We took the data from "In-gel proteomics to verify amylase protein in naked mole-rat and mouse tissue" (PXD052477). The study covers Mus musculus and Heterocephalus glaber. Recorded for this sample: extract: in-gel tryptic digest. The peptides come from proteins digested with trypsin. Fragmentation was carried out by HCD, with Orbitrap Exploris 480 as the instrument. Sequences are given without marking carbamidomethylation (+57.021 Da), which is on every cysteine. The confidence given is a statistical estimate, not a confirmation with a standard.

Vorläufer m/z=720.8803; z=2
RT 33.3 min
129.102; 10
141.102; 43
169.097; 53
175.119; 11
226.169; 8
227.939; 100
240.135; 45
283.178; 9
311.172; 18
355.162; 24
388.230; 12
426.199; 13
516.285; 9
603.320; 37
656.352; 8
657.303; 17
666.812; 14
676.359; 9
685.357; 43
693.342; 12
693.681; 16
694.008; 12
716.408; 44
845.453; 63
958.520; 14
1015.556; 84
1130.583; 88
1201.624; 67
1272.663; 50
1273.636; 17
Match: APAADGLELSQAAAR
Probability: 99%
Modifications: none
Molecular formula: C60H101N19O22
Error: +6.4 ppm
Matched intensity: 77%
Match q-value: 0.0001
Neutral mass: 1439.746 Da
Assigned peaks: 175.119 [y1] | 388.230 [y4] | 516.285 [y5] | 603.320 [y6] | 716.408 [y7] | 845.453 [y8] | 958.520 [y9] | 1015.556 [y10] | 1130.583 [y11] | 1201.624 [y12] | 1272.663 [y13] | 685.357 [y14++] | 169.097 [b2] | 240.135 [b3] | 311.172 [b4] | 426.199 [b5] | 676.359 [y14-H2O++] | 141.102 [a2] | 283.178 [a4] | 355.162 [internal PAAD]